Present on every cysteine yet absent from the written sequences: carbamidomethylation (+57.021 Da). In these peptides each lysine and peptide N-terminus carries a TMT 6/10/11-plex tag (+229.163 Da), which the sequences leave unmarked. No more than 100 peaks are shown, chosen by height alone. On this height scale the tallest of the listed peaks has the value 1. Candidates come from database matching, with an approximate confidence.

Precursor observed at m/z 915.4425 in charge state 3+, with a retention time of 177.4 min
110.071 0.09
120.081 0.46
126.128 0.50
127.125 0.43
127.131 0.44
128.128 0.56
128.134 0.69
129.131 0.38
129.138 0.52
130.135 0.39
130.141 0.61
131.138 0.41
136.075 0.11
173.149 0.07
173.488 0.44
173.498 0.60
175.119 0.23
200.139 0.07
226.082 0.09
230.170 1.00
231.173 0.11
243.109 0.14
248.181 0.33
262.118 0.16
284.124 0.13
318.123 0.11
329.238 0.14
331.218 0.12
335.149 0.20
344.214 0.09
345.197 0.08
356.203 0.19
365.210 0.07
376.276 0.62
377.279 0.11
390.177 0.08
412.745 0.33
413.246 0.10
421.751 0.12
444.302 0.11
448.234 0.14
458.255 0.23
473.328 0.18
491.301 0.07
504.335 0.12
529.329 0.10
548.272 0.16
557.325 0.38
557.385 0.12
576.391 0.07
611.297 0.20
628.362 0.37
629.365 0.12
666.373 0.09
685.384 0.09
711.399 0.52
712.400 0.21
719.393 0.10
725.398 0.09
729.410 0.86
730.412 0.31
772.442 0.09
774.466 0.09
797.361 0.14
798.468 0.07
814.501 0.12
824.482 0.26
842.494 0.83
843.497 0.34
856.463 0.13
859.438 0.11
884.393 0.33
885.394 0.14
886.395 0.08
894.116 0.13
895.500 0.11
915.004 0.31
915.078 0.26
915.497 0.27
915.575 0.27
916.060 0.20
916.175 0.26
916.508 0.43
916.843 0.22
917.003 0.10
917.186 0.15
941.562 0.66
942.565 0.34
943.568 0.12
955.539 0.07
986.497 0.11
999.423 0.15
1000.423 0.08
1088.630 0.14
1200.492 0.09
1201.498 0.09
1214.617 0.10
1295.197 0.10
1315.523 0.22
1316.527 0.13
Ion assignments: 175.12 (y1); 335.15 (y2); 448.23 (y3); 611.30 (y4); 797.36 (y6); 884.39 (y7); 999.42 (y8); 1200.49 (y10); 1315.52 (y11); 344.21 (b1); 458.26 (b2); 557.33 (b3); 628.36 (b4); 729.41 (b5); 842.49 (b6); 941.56 (b7); 1088.63 (b8); 318.12 (y2-NH3); 390.18 (y6-H2O 2+); 711.40 (b5-H2O); 824.48 (b6-H2O); 529.33 (a3); 814.50 (a6); 243.11 (internal NQ); 262.12 (internal FN); 120.08 (imm. F); 136.08 (imm. Y); 230.17 (tag ion); 126.13 (reporter); 127.13 (reporter); 127.13 (reporter); 128.13 (reporter); 128.13 (reporter); 129.13 (reporter); 129.14 (reporter); 130.14 (reporter); 130.14 (reporter); 131.14 (reporter); 231.17 (tag ion 13C); 629.37 (b4 13C); 712.40 (b5-H2O 13C); 730.41 (b5 13C); 843.50 (b6 13C); 885.39 (y7 13C); 886.40 (y7 13C2); 942.57 (b7 13C); 943.57 (b7 13C2); 1000.42 (y8 13C); 1201.50 (y10 13C); 1316.53 (y11 13C)
Top candidate: NNVATLVFNQVDSNDSGEYICR
Estimated confidence: 0.99
Mods: only the fixed ones | Precursor mass error: -0.6 ppm | Backbone bonds with an ion: 17 of 21 | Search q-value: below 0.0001 | Order taken from the database: N9-V11, S13-N14, G17-E18

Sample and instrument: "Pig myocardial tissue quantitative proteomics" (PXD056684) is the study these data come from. The sample was obtained from Sus scrofa domesticus. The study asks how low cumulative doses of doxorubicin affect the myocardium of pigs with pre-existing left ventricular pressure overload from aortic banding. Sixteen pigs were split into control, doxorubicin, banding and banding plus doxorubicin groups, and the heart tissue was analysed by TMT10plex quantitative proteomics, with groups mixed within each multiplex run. Sample conditions: strain: Large White; material: myocardial tissue. Digestion of the proteins employed trypsin. MS2 spectra: HCD, acquired on Orbitrap Fusion.